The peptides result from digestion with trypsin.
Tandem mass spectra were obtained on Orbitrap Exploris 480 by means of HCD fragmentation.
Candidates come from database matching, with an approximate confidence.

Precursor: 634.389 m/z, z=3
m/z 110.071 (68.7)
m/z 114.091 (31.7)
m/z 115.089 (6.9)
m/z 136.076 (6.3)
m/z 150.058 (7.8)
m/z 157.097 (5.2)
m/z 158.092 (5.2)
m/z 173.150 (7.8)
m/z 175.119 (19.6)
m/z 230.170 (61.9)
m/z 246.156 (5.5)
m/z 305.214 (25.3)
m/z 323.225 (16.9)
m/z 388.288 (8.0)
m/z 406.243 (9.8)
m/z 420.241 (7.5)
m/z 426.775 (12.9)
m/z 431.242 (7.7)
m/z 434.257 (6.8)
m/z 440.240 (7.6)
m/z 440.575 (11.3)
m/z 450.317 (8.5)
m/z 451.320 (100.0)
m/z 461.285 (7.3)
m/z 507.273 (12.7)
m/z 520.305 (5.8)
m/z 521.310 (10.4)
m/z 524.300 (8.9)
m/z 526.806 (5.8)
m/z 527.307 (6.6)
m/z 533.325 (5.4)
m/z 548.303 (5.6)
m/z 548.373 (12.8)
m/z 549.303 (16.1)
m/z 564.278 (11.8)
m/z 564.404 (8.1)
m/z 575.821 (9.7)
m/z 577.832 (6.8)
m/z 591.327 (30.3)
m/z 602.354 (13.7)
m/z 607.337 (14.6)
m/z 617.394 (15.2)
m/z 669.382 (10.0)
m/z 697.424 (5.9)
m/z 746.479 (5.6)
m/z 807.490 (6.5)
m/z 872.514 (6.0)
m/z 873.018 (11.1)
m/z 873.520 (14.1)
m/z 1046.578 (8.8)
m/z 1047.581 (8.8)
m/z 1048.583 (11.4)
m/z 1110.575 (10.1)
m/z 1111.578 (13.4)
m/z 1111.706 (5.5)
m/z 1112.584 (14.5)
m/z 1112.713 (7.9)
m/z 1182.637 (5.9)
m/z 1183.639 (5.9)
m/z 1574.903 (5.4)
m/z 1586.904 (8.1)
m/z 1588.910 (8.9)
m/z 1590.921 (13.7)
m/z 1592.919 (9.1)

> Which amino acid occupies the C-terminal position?
It is lysine (K).

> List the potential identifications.
[TMTpro]-K[TMTpro]DLENEIK[TMTpro]
Match confidence: high, 95%

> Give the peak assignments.
451.320 = y1, 564.404 = y2, 807.490 = y4, 426.775 = b2^2, 669.382 = b6^2, 305.214 = tag ion

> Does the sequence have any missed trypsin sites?
1 (after K1).